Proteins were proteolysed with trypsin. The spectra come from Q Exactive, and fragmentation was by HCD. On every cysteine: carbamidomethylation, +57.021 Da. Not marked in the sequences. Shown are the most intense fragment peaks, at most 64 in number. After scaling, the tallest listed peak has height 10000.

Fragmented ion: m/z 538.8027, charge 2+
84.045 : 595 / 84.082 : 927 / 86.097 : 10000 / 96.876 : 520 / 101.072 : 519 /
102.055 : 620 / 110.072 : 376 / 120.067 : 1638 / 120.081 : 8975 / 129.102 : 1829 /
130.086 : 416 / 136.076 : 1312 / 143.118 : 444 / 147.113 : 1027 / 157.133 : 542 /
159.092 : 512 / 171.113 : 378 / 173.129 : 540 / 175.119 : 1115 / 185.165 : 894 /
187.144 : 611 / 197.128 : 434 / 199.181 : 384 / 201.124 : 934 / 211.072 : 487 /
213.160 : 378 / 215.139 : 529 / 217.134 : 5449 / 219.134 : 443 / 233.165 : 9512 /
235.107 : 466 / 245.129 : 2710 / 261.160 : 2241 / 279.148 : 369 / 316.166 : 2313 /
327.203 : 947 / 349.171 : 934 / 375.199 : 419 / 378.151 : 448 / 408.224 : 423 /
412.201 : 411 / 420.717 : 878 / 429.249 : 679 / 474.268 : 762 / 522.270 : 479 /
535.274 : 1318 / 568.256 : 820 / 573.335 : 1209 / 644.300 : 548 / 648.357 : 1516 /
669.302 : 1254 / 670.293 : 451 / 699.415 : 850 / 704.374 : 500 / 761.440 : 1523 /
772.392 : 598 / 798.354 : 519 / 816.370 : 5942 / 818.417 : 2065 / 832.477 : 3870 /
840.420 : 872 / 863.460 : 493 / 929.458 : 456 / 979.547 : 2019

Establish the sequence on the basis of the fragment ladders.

Taking the precursor at m/z 538.8027 with its charge of 2+, we get a neutral mass of 1075.591 Da.

y ions in order from the C-terminus, measured from water plus a proton (19.018):
y1 147.113: +128.095 = K
y3 349.171: +202.058 = a gap consistent with A + M, or D + S
y5 535.274: +186.103 = a gap consistent with S + V
y6 648.357: +113.083 = L/I
y7 761.440: +113.083 = L/I
y8 832.477: +71.037 = A
y9 979.547: +147.070 = F
MH+ exceeds the last y ion by 97.05, corresponding to P

b series, reading in from the N-terminus, initial value a proton (1.007):
b2 245.129: +244.122 = a gap consistent with F + P, or L/I + M
b3 316.166: +71.037 = A
b4 429.249: +113.083 = L/I

That gives PFALL[gap 186.103][gap 202.058]K; these steps do not settle the rest. Mass does not tell L from I, so L stands for either.

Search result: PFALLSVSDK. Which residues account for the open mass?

186.103 = SV (calculated 186.100)
202.058 = SD (calculated 202.059)
Whole peptide: calculated 1075.591 Da, measured 1075.591.

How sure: 0.99
Matched peaks: imm K-NH3 = 84.082 | imm L/I = 86.097 | imm F = 120.081 | y1-H2O = 129.102 | y1-NH3 = 130.086 | y1 = 147.113 | internal-LS-CO = 173.129 | internal-LS = 201.124 | a2 = 217.134 | b2 = 245.129 | b3 = 316.166 | y3 = 349.171 | b4 = 429.249 | y5 = 535.274 | y6 = 648.357 | y7 = 761.440 | y8 = 832.477 | y9 = 979.547